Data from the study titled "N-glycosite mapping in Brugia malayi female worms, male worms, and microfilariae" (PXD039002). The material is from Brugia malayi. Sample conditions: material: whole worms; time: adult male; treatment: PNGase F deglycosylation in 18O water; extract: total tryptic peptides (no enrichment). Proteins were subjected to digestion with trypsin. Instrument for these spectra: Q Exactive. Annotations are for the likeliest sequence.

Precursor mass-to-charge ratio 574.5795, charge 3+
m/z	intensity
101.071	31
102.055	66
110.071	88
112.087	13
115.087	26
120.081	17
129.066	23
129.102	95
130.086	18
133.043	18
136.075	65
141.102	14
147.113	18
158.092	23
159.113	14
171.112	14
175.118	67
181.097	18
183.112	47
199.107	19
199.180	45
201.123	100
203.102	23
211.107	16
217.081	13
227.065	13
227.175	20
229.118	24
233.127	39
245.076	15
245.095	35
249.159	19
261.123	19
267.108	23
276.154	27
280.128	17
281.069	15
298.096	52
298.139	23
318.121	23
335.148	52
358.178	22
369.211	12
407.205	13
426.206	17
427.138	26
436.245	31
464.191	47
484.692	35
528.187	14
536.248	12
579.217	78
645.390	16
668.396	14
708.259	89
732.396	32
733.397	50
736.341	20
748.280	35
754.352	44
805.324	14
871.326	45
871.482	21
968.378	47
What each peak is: 175.12 y1 | 335.15 y2 | 464.19 y3 | 579.22 y4 | 708.26 y5 | 871.33 y6 | 968.38 y7 | 484.69 y7²⁺ | 748.28 y11²⁺ | 227.18 b2 | 754.35 b6 | 426.21 b7²⁺ | 158.09 y1-NH3 | 318.12 y2-NH3 | 736.34 b6-H2O | 199.18 a2 | 171.11 int(TP-CO) | 181.10 int(TP-H2O) | 199.11 int(TP) | 217.08 int(ED-CO) | 227.07 int(ED-H2O) | 233.13 int(PY-CO) | 245.08 int(ED) | 261.12 int(PY) | 267.11 int(HE) | 298.10 int(C[Carbamidomethyl]H) | 427.14 int(C[Carbamidomethyl]HE) | 528.19 int(C[Carbamidomethyl]HET) | 102.06 imm(E) | 110.07 imm(H) | 112.09 imm(R-NH3) | 133.04 imm(C(cam)) | 136.08 imm(Y)
Leading candidate: ILC[Carbamidomethyl]HETPYEDEC[Carbamidomethyl]R (confidence 99%)
PTMs: carbamidomethylation on C3 and carbamidomethylation on C12
Mass error: -1.1 ppm
Matched intensity: 59%
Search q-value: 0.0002
Protein: BMA-SPP-10 (bma-spp-10, A0A1U7F3L5)
Species: Brugia malayi